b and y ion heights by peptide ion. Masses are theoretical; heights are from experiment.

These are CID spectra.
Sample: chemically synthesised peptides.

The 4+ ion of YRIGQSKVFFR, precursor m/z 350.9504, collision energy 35
392.229   100 y6^2+,
413.244   95 y10^3+,
456.259   80 y7^2+,
484.769   76 y8^2+,
320.172   52 b2,
322.187   30 y2,
469.256   26 y3,
309.672   26 b5^2+,
466.769   20 b8^2+,
245.642   19 b4^2+,
361.210   18 y9^3+,
568.324   15 y4,
433.256   15 b3,
490.277   15 b4,
323.515   14 y8^3+,
284.666   13 y4^2+,
235.132   13 y3^2+,
541.311   11 y9^2+,
304.508   10 y7^3+,
417.235   8 b7^2+,
160.589   7 b2^2+,
175.119   6 y1,
409.561   4 b10^3+,
261.822   4 y6^3+,
278.492   3 b7^3+,
217.132   3 b3^2+,
705.368   2 b6,
618.336   2 b5,
161.597   2 y2^2+,
540.303   2 b9^2+,
619.362   1 y10^2+,
232.811   1 y5^3+,
360.538   1 b9^3+,
696.419   1 y5,
783.451   1 y6,
613.838   1 b10^2+

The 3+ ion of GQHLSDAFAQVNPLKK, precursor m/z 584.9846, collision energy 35
523.262   100 b5,
784.433   75 y14^2+,
715.904   42 y13^2+,
659.362   34 y12^2+,
558.332   16 y10^2+,
698.456   11 y6,
599.388   10 y5,
485.345   9 y4,
826.515   8 y7,
856.395   7 b8,
436.230   7 b4,
323.146   6 b3,
897.552   6 y8,
528.249   6 b10^2+,
927.432   6 b9,
709.326   5 b7,
449.279   5 y8^2+,
464.220   4 b9^2+,
638.289   3 b6,
577.783   3 b11^2+,
683.331   3 b13^2+,
803.920   3 b15^2+,
428.701   2 b8^2+,
413.761   2 y7^2+,
186.087   2 b2,
275.208   2 y2,
1055.490   2 b10,
634.805   1 b12^2+,
349.732   1 y6^2+,
615.846   1 y11^2+,
1268.602   1 b12,
355.167   1 b7^2+,
1154.559   1 b11,
1044.620   1 y9,
388.292   1 y3,
1317.716   1 y12,
262.135   1 b5^2+,
243.176   1 y4^2+,
848.462   1 y15^2+,
300.197   1 y5^2+,
1430.800   1 y13,
1115.657   1 y10

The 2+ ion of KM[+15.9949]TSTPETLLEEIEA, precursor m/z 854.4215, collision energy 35
809.898   100 b14^2+,
688.834   99 b12^2+,
1143.578   87 y10,
1005.492   75 b9,
745.376   74 b13^2+,
565.265   71 b5,
1118.576   71 b10,
1247.619   46 b11,
1376.661   35 b12,
1489.745   34 b13,
703.351   26 y6,
892.408   15 b8,
624.313   15 b11^2+,
590.267   14 y5,
1244.626   12 y11,
816.435   9 y7,
662.318   9 b6,
464.217   9 b4,
332.182   8 y3,
917.483   8 y8,
461.224   7 y4,
559.792   6 b10^2+,
377.185   5 b3,
1331.658   4 y12,
1432.705   3 y13,
503.250   2 b9^2+,
276.138   2 b2,
1046.525   1 y9,
396.184   1 b7^2+,
1579.741   1 y14

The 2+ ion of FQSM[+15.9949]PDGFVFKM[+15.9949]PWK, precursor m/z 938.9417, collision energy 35
1155.602   100 y9,
1367.682   94 y11,
801.378   83 y13^2+,
722.281   55 b6,
430.245   40 y3,
852.444   36 y6,
865.407   28 y14^2+,
865.889   28 b14^2+,
1447.638   27 b12,
757.862   22 y12^2+,
1025.440   20 b9,
510.202   20 b4,
684.344   19 y11^2+,
577.280   18 y4,
705.375   16 y5,
1300.603   15 b11,
951.512   15 y7,
1172.508   12 b10,
724.323   11 b12^2+,
333.192   11 y2,
363.166   9 b3,
578.305   9 y9^2+,
1601.749   8 y13,
1098.580   8 y8,
276.134   7 b2,
779.303   6 b7,
607.254   5 b5,
650.805   5 b11^2+,
476.260   3 y7^2+,
1730.771   3 b14,
1270.629   2 y10,
1514.717   2 y12,
1544.691   1 b13

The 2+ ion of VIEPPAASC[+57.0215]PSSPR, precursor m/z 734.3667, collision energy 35
563.769   100 y11^2+,
1126.531   8 y11,
628.290   8 y12^2+,
790.351   5 y7,
543.289   4 y5,
515.243   4 y10^2+,
703.319   3 y6,
678.382   3 b7,
1029.478   2 y10,
861.388   2 y8,
925.445   2 b9,
1255.574   2 y12,
607.345   1 b6,
272.172   1 y2,
342.202   1 b3,
431.198   1 y8^2+,
359.204   1 y3,
1196.562   1 b12,
765.414   1 b8,
684.832   1 y13^2+,
1109.530   1 b11,
213.160   1 b2,
932.425   1 y9,
536.308   1 b5,
439.255   1 b4,
1022.498   1 b10,
446.236   1 y4,
1293.614   1 b13,
466.716   1 y9^2+